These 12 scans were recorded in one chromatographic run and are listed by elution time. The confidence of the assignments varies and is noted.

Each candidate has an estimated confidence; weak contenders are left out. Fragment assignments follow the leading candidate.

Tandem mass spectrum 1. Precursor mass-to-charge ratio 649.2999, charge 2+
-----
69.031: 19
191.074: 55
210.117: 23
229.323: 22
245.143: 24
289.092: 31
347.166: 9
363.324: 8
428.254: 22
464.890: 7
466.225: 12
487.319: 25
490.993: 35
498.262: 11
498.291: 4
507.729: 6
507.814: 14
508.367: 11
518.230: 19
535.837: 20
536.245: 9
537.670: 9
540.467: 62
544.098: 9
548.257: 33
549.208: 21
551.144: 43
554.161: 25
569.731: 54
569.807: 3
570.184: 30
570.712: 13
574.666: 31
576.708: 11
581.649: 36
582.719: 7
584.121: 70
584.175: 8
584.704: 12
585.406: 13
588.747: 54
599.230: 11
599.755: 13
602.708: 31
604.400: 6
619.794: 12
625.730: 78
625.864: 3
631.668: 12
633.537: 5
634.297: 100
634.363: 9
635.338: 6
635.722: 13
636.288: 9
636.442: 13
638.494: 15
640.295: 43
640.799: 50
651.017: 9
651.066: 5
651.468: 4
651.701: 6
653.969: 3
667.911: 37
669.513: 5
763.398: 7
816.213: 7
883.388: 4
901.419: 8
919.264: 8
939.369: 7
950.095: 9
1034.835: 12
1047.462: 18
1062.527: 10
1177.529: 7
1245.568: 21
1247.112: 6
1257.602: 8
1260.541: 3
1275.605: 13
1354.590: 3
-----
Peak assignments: no ion series assigned
Peptide: none found
Neutral mass: 1296.585 Da

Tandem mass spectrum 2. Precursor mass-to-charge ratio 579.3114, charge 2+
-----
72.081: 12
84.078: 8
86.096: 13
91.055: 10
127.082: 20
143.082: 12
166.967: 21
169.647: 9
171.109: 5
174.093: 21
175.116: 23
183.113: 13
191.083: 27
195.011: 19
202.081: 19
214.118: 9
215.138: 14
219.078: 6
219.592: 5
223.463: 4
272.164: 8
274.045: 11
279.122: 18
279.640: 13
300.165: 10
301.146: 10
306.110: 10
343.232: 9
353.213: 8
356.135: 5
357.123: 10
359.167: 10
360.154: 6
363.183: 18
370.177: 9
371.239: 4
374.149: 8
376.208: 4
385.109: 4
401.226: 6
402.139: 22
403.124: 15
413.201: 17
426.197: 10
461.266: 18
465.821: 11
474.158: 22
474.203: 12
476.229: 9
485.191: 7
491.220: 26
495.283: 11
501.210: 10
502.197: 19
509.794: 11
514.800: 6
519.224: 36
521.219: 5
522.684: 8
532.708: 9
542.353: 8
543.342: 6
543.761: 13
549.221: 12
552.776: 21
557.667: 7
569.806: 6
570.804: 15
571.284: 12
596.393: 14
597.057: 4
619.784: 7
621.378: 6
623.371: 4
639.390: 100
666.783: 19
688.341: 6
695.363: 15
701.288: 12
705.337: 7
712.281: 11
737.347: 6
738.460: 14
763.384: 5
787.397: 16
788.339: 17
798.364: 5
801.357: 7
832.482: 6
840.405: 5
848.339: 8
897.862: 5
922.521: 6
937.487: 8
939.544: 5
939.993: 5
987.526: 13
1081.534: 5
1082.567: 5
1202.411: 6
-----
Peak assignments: 175.116: y1+, 688.341: y7+, 787.397: y8+, 987.526: y10+, 171.109: b2+, 272.164: b3+, 353.213: b4-H2O+, 570.804: parent-NH3++, 72.081: imm(V)
Peptide: VATVVNVDGAGR (very weak, 25%)
Neutral mass: 1156.608 Da

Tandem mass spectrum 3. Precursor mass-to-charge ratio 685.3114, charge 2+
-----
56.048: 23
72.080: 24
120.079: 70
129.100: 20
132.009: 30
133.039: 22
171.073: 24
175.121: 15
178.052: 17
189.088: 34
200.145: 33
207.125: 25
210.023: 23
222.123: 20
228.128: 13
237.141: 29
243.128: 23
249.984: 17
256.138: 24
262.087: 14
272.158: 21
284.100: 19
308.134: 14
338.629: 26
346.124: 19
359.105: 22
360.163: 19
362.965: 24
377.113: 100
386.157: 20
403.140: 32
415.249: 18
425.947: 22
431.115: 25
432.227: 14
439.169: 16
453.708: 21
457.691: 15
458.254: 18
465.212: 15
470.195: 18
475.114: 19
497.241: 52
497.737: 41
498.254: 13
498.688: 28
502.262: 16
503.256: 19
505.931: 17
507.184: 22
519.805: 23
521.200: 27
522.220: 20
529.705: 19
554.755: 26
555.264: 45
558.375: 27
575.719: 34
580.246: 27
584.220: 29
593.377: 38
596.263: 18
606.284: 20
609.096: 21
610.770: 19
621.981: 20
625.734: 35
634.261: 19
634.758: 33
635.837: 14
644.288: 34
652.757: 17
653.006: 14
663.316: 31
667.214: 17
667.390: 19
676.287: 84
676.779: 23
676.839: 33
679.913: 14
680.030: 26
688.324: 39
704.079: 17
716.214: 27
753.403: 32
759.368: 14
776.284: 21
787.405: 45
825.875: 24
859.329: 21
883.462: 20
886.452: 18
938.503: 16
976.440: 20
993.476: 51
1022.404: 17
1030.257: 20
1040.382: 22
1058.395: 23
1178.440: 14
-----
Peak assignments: no ion series assigned
Peptide: unknown
Neutral mass: 1368.608 Da

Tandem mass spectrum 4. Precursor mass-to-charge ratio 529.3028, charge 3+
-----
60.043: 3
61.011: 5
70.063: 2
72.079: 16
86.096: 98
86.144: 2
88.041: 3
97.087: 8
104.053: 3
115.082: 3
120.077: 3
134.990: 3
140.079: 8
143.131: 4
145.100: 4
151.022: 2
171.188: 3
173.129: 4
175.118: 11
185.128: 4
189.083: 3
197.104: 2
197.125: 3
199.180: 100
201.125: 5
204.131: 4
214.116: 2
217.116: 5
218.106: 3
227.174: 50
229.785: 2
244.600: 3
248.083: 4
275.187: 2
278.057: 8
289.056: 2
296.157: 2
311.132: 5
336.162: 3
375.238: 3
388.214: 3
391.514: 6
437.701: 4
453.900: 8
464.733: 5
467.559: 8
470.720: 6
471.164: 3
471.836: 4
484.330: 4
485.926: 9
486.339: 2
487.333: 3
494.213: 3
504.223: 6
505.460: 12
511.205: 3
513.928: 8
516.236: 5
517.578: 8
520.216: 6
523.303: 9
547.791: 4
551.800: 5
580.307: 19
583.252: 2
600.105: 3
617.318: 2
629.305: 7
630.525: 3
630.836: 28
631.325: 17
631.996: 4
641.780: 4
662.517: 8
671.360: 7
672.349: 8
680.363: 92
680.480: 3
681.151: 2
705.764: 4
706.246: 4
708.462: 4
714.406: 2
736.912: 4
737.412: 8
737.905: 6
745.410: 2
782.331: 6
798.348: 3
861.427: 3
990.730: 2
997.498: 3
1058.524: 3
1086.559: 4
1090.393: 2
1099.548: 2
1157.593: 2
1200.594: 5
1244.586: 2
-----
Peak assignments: 175.118: y1+, 486.339: y4+, 551.800: y9++, 580.307: y10++, 630.836: y11++, 680.363: y12++, 736.912: y13++, 227.174: b2+, 671.360: y12-H2O++, 199.180: a2+, 523.303: parent-H2O+++, 173.129: int(VT-CO), 201.125: int(VT), 60.043: imm(S), 72.079: imm(V), 86.096: imm(L/I)
Peptide: LIVTGSDREEVLVR (strong, 90%)
PTMs: none
Formula: C68H120N20O23
Calculated mass: 1584.8835 Da
Backbone bonds with an ion: 7 of 13
Protein: Propionyl-CoA carboxylase, biotin carboxylase and biotin-carboxyl carrier subunit (pccA, I3R7G3)
Organism: Haloferax mediterranei
Neutral mass: 1584.887 Da
Order not fixed by the main ion series: S6-E10, V11-V13

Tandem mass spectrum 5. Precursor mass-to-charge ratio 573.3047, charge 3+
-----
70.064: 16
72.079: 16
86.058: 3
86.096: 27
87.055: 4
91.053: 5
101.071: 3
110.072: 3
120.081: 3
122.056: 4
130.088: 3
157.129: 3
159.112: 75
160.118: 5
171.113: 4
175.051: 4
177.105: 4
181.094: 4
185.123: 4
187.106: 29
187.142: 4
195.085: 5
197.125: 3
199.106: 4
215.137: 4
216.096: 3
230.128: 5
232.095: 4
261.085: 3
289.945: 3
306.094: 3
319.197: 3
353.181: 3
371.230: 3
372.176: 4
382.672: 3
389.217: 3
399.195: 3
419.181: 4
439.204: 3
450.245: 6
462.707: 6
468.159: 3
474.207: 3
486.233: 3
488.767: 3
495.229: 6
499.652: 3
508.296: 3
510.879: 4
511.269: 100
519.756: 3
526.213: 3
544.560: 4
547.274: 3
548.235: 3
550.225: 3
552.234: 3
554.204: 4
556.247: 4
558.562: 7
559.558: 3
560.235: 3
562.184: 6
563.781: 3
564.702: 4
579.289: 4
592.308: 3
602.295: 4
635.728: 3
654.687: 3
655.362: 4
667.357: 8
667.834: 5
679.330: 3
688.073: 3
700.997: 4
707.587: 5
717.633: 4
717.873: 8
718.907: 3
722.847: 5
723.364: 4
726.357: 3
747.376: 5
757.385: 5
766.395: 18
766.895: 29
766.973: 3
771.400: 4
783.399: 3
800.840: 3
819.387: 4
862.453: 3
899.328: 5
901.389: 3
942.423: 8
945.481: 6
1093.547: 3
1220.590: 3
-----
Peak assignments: 945.481: y8+, 1220.590: y10+, 667.357: y11++, 717.873: y12++, 766.395: y13++, 511.269: y13+++, 187.106: b2+, 130.088: y1-NH3+, 371.230: y3-NH3+, 602.295: y10-NH3++, 757.385: y13-H2O++, 563.781: b10-H2O++, 592.308: b11-H2O++, 159.112: a2+, 389.217: int(LQF), 70.064: imm(P), 72.079: imm(V), 86.096: imm(L/I), 101.071: imm(Q), 110.072: imm(H), 120.081: imm(F), 766.895: y13++ isotope
Peptide: SVPTLQFYAHGEQLK (very weak, 35%)
Neutral mass: 1716.892 Da

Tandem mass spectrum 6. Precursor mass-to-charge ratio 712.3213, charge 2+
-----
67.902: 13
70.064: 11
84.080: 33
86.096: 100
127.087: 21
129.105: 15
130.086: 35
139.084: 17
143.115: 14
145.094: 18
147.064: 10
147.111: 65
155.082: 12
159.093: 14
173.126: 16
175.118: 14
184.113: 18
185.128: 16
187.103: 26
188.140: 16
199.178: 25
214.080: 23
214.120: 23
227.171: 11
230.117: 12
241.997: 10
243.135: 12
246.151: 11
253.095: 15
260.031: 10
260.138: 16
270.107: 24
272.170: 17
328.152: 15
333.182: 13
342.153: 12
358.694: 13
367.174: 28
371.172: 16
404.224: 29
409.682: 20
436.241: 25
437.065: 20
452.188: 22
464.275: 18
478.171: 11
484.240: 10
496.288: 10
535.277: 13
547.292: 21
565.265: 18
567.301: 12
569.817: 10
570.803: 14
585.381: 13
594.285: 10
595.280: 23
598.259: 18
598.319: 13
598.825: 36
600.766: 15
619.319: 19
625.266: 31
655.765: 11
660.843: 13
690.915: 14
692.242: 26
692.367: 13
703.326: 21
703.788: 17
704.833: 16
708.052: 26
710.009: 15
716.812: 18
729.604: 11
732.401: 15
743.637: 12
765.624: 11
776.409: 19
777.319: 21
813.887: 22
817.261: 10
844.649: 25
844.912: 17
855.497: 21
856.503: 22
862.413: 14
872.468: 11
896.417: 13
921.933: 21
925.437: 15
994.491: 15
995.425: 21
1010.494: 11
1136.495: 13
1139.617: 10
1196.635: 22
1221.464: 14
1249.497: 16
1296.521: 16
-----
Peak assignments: no ion series assigned
Peptide: none found
Neutral mass: 1422.628 Da

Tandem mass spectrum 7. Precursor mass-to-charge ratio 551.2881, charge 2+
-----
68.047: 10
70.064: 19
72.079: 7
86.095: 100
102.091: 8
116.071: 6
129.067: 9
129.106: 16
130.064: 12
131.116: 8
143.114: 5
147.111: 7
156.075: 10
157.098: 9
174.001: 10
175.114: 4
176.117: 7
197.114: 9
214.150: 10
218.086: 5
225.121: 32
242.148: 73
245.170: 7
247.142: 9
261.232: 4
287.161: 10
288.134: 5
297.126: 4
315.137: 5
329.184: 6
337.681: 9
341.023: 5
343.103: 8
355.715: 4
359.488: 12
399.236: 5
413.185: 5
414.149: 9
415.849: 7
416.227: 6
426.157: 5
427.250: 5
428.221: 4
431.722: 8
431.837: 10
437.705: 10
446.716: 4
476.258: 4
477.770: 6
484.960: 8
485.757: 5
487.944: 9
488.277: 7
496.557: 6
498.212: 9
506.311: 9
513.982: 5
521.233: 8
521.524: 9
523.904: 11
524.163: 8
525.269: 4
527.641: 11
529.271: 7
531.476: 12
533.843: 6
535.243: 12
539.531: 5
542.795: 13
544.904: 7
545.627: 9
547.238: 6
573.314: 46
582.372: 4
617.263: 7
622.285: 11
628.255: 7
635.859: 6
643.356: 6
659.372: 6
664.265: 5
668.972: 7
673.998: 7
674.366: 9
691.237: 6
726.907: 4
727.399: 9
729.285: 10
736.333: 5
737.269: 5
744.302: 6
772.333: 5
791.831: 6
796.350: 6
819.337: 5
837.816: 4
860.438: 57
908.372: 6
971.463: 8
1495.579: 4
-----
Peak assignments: no ion series assigned
Peptide: no confident match
Neutral mass: 1100.562 Da

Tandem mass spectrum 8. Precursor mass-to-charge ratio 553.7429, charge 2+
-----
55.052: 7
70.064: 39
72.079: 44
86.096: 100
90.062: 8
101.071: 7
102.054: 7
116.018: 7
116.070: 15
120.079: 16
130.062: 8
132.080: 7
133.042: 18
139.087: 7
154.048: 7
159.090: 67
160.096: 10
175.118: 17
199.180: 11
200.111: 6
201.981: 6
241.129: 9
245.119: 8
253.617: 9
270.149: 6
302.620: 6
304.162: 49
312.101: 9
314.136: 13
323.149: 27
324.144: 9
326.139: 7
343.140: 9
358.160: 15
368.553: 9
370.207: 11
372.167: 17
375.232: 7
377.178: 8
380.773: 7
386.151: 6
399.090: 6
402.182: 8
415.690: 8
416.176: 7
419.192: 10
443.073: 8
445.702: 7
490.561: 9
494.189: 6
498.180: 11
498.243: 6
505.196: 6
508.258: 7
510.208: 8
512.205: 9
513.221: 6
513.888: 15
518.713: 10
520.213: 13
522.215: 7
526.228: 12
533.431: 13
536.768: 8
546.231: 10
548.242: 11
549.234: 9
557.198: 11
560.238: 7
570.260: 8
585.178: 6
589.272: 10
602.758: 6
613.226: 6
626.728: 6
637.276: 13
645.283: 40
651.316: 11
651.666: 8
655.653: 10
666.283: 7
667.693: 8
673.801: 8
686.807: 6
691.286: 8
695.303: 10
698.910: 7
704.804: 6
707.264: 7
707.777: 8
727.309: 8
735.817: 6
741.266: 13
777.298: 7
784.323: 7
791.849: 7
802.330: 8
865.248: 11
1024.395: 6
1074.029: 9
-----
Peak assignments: no ion series assigned
Peptide: unidentified
Neutral mass: 1105.471 Da

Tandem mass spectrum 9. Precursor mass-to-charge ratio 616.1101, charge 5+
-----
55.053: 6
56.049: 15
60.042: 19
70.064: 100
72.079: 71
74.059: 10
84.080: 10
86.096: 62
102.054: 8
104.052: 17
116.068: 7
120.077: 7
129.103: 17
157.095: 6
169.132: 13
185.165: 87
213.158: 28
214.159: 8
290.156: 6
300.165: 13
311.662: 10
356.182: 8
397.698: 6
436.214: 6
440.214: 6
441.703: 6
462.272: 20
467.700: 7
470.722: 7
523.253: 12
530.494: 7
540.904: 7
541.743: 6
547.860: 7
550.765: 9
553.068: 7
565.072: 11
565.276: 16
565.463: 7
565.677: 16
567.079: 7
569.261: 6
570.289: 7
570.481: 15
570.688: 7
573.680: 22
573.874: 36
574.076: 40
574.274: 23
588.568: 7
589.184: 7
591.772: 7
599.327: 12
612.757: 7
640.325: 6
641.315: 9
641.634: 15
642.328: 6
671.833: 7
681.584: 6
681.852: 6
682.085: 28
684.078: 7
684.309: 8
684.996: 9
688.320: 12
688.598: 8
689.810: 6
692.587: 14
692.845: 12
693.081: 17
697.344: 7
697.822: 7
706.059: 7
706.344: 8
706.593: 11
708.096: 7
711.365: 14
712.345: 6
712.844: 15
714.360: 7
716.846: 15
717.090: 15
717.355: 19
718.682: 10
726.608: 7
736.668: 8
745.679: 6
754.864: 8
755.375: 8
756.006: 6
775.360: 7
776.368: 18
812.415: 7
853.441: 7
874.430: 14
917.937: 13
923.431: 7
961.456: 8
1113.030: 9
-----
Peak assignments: no ion series assigned
Peptide: none found
Neutral mass: 3075.514 Da

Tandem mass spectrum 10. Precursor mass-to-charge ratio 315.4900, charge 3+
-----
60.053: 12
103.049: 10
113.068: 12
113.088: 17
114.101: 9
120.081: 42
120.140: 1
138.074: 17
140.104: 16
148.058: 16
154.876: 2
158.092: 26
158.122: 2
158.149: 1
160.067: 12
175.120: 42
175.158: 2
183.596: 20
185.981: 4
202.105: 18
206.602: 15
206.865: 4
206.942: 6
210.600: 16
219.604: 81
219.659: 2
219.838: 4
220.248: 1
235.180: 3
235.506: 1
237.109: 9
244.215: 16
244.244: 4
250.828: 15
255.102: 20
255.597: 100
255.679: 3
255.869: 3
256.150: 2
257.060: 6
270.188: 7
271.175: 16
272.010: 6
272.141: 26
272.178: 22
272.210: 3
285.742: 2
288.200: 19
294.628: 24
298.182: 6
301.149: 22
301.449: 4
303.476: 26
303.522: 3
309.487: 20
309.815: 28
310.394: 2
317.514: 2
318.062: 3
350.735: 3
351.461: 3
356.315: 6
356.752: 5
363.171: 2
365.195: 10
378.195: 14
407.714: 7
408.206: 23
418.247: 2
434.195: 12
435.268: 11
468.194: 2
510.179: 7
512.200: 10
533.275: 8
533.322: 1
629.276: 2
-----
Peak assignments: no ion series assigned
Peptide: no peptide assigned
Neutral mass: 943.448 Da

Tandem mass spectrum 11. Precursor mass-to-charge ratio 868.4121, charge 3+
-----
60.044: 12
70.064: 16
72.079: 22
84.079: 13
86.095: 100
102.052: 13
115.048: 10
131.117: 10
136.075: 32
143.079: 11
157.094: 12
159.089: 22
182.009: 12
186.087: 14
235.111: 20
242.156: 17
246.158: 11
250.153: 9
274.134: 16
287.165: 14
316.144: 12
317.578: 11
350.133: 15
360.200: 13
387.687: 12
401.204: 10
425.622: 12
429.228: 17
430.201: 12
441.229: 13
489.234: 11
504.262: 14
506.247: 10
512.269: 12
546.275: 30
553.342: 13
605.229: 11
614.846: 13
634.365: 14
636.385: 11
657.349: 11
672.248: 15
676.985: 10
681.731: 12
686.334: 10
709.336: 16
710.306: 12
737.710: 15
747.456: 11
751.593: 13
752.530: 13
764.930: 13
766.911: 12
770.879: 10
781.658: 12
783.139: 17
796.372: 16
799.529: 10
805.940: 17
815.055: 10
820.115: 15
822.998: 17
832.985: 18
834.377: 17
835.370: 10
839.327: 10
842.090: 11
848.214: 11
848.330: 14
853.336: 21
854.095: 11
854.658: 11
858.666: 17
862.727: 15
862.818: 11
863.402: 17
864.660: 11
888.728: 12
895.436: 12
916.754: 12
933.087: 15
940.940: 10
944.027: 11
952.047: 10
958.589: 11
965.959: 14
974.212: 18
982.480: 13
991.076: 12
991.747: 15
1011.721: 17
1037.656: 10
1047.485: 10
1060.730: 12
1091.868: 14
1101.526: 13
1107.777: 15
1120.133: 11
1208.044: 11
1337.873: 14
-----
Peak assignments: 246.158: y2+, 360.200: y3+, 546.275: y4+, 709.336: y5+, 796.372: y6+, 895.436: y7+, 982.480: y8+, 316.144: b3+, 429.228: b4+, 835.370: y15-H2O++, 512.269: b5-H2O+, 60.044: a1+, 862.727: parent-NH3+++, 72.079: imm(V), 86.095: imm(L/I), 136.075: imm(Y), 159.089: imm(W)
Peptide: SLDLTVGETSFGDDLASVSYWNAR (strong, 90%)
PTMs: none
Formula: C114H171N29O41
Calculated mass: 2602.2187 Da
Backbone bonds with an ion: 9 of 23
Protein: Methyltransferase domain-containing protein (C439_06805, M0J3F6)
Organism: Haloferax mediterranei
Neutral mass: 2602.214 Da
Order not fixed by the main ion series: S1-D3, T5-A16, A23-R24

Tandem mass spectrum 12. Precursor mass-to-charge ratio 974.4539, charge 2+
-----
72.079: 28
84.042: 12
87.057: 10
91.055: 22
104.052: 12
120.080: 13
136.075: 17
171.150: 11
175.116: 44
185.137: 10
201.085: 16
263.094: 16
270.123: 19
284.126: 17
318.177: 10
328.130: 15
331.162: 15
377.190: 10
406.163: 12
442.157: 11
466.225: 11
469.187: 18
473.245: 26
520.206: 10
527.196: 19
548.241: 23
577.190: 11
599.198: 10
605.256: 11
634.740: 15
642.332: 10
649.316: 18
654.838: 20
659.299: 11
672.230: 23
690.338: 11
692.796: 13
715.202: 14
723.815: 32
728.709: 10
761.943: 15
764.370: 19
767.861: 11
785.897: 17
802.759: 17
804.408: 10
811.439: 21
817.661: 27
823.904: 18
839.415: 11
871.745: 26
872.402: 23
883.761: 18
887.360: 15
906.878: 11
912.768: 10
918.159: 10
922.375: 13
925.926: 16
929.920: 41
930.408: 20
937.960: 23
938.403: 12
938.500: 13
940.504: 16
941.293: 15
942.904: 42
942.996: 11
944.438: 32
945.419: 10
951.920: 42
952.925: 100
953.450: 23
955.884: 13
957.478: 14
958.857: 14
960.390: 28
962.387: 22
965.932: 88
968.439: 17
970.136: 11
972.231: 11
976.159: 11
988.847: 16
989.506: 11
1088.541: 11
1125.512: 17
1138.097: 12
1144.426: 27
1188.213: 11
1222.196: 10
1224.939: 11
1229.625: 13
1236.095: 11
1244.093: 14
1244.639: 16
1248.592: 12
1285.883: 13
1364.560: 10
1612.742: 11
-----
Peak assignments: no ion series assigned
Peptide: unassigned
Neutral mass: 1946.893 Da

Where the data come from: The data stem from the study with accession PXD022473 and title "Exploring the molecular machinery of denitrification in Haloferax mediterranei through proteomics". The analysed material came from Haloferax mediterranei ATCC 33500. Sample details: strain: R-4 (ATCC 33500); material: membrane fraction (detergent micelles); genotype: wild type; treatment: anaerobic with 50 mM nitrate (denitrifying); time: 6 days anaerobic incubation; medium: 20% salt water with 0.5% yeast extract; extract: Triton X-100 solubilised membrane proteins; method: reversed-phase peptide LC, positive ESI QTOF, Auto MS/MS. Peptides were generated by digestion with trypsin. Ion dissociation was performed by CID.